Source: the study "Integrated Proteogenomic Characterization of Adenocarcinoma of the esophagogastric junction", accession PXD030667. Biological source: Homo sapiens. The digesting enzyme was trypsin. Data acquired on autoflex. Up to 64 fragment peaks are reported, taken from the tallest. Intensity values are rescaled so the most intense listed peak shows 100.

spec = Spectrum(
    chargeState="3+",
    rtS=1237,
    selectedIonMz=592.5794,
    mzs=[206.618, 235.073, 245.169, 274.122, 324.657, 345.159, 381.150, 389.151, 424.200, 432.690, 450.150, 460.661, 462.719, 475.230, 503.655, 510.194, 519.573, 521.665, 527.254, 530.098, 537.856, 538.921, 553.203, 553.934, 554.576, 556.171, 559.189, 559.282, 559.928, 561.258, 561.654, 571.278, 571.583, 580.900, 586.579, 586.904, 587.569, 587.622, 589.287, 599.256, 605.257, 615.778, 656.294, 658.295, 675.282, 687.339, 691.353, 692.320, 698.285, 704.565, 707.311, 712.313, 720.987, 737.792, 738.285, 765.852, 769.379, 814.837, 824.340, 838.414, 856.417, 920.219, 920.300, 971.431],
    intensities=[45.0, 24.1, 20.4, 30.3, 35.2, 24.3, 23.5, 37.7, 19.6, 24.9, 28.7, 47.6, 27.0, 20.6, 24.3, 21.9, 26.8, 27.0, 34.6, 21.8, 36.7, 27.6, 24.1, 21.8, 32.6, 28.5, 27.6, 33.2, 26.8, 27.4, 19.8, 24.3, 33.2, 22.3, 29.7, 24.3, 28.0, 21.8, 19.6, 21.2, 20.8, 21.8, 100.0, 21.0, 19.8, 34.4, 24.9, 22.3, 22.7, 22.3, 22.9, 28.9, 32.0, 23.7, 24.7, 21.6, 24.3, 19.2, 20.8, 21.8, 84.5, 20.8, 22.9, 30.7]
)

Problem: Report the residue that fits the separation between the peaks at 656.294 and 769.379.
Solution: Peak-to-peak difference 113.085; matches leucine or isoleucine (L/I), residue mass 113.084.

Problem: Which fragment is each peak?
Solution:
656.294 y5
856.417 y7
460.661 b7^2
206.618 y3^2
527.254 y4
971.431 y8
586.579 parent-18^3
345.159 b3-18
586.904 parent-17^3
769.379 y6
235.073 b2
381.150 DHQ internal
707.311 b6-98
698.285 y11-18^2
510.194 EDHQ internal
765.852 y13-98^2
658.295 y11-98^2
814.837 y13^2

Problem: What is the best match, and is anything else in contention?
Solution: M[Oxidation]SKS[Phospho]QFDSLEDHQK - 98%